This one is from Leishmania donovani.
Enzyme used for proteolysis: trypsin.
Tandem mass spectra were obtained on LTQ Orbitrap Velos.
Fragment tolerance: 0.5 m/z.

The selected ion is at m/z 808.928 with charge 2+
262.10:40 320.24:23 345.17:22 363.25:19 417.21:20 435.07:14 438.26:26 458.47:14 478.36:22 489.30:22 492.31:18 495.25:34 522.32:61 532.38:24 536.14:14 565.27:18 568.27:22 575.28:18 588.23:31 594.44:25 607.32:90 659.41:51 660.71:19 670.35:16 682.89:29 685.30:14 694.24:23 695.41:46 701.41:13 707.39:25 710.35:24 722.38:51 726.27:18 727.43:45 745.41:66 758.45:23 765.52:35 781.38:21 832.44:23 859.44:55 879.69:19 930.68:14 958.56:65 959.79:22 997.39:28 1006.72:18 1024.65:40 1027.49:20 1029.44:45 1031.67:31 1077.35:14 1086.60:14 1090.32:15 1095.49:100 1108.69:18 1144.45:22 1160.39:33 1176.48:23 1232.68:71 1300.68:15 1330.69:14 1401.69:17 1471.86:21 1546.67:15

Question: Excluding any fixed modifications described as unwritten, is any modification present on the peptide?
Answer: No, none to report.

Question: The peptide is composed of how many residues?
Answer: The peptide is 16 residues long.

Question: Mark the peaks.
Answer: y11 1095.49, y12 1232.68, b9 958.56, b5 522.32, b8 859.44, b7 722.38, y7 659.41, b10 1029.44, y10 1024.65, y6 588.23, y8 758.45, a6 565.27, b6-H2O 575.28, a13 1300.68, b11 1086.60

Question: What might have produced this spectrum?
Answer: LAAEHAEHVAGLEAAK (secure, 99%)